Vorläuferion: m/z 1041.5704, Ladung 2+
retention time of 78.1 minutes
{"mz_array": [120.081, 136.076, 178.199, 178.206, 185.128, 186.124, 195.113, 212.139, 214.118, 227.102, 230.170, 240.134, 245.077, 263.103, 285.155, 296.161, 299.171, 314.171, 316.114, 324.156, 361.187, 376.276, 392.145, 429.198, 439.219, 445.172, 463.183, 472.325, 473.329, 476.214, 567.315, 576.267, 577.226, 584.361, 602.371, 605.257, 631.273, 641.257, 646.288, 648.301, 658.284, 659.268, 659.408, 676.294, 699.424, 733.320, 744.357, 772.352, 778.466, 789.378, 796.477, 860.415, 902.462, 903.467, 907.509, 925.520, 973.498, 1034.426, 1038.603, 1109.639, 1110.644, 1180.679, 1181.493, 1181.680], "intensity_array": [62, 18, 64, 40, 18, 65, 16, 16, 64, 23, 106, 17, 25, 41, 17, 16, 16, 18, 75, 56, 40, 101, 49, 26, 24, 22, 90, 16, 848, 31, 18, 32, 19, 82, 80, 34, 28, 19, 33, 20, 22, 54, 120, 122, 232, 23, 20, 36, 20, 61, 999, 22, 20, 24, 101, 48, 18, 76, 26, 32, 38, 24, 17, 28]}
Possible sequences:
1. NVFDEAILAALEPPEPK[TMT6plex] 0.99
Mods: a TMT 6/10/11-plex tag on K17 | Monoisotopic mass: 2081.1248 Da | Precursor mass error: +0.7 ppm | Intensity explained: 85% | Backbone bonds with an ion: 15 of 16 | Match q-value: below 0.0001 | Species: Mus musculus | Neutral mass: 2081.126 Da | Stretches of unproven order: N1-V2
Identified fragments: 796.477 = y5 | 473.329 = y2 | 699.424 = y4 | 676.294 = b6 | 230.170 = tag ion | 907.509 = y6-H2O | 376.276 = y1 | 463.183 = internal-FDEA | 584.361 = y3-H2O | 602.371 = y3 | 316.114 = internal-DEA | 186.124 = a2 | 214.118 = b2 | 120.081 = immonium F | 789.378 = b7 | 324.156 = internal-EPP | 659.268 = b6-NH3 | 392.145 = internal-FDE | 925.520 = y6 | 263.103 = internal-FD | 361.187 = b3 | 1110.644 = y8 iso1 | 772.352 = b7-NH3 | 605.257 = b5 | 1109.639 = y8 | 476.214 = b4 | 1181.680 = y9 iso1 | 1038.603 = y7 | 429.198 = internal-DEAI | 245.077 = internal-DE | 1180.679 = y9 | 227.102 = internal-EP | 658.284 = b6-H2O | 778.466 = y5-H2O | 902.462 = b8 | 648.301 = a6 | 185.128 = internal-AI | 973.498 = b9 | 314.171 = internal-EAI | 296.161 = internal-EAI-H2O | 195.113 = internal-PP

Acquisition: The sample is from Mus musculus. Sample conditions: run type: fraction series; material: liver; genotype: Hlcs floxed; time: 24 h fasted; tmt mix: eGFP-injected control and iCre-injected Hlcs liver knockout; fraction: 14. Proteolysis was carried out with trypsin. Which instrument and fragmentation? Orbitrap Fusion Lumos and HCD.